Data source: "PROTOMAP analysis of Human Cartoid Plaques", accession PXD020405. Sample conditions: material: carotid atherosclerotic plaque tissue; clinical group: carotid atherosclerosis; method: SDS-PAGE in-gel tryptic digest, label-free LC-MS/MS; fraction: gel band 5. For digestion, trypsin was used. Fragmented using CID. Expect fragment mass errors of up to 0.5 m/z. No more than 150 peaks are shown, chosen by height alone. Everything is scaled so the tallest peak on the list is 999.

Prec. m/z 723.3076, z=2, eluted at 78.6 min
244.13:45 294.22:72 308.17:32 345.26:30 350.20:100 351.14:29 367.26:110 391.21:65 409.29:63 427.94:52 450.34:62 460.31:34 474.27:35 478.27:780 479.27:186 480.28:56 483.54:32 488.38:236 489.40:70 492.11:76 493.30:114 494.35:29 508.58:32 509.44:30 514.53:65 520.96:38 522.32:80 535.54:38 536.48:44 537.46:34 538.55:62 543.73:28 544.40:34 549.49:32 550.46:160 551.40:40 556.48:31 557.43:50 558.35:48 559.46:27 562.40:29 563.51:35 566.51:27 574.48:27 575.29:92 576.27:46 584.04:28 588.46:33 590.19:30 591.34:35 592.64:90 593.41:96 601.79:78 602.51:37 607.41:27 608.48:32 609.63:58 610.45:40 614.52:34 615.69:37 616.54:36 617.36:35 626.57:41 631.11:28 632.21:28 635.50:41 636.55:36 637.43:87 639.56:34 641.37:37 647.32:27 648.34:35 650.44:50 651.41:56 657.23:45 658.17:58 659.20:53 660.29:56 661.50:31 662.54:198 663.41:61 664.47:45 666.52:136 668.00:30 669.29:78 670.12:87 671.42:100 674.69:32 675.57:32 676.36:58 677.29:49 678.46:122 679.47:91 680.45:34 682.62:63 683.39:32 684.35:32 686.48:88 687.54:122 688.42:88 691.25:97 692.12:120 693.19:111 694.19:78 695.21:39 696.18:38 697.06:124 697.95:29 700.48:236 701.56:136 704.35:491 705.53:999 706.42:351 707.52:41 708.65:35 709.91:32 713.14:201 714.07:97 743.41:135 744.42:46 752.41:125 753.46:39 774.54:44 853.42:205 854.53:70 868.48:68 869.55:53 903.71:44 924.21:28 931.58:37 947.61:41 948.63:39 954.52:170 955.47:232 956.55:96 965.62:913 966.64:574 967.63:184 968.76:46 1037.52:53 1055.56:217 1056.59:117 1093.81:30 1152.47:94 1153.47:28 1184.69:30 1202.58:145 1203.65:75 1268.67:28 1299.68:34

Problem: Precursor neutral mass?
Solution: From (m/z − 1.00728) × 2 we get 1444.601 Da.

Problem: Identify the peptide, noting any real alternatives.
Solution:
  NEM(+15.99)TTTDDLDFK (very high, 99%)

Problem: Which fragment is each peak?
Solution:
mz,ion
244.13,b(2)
294.22,y(2)
409.29,y(3)
474.27,b(4)-18
522.32,y(4)
575.29,b(5)-18
593.41,b(5)
637.43,y(5)
666.52,y(11)^2
676.36,b(6)-18
752.41,y(6)
753.46,y(6) iso1
853.42,y(7)
854.53,y(7) iso1
954.52,y(8)
1055.56,y(9)
1056.59,y(9) iso1
1152.47,b(10)
1153.47,b(10) iso1
1202.58,y(10)
1203.65,y(10) iso1

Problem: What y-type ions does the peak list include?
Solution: y2, y3, y4, y5, y6, y7, y8, y9, y10 and y11.